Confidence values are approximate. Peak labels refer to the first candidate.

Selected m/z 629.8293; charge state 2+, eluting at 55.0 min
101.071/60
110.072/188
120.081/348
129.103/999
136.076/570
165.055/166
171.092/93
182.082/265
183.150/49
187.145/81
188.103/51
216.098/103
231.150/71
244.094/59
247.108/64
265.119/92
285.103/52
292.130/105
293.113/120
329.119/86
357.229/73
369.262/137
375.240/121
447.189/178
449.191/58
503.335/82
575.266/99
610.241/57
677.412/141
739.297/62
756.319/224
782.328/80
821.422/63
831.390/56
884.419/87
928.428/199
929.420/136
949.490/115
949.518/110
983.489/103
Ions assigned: 182.082 = y1 +Y, 756.319 = y6, 884.419 = y7 +K, 983.489 = y8 +V, 375.240 = b3 +KFV, 503.335 = b4 +K, 949.518 = b8, 292.130 = y2-H2O, 293.113 = y2-NH3, 739.297 = y6-NH3, 357.229 = b3-H2O, 447.189 = internal-PSFD, 101.071 = imm Q, 120.081 = imm F, 136.076 = imm Y
Best hit: KFVKPSFDQY (near certain, 99%)
Modifications: none; Explained intensity: 43%; Bond coverage: 5 of 9; Protein match: Uridine-cytidine kinase-like 1 (UCKL1, Q9NWZ5); Organism: Homo sapiens; Residues the ladder does not order: K1-F2, P5-D8

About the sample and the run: In terms of species, the sample is from Homo sapiens. The sample: extract: MHC class I immunoprecipitated peptides. Take into account that no protease digestion was applied to these peptides. Analysis was carried out on orbitrap.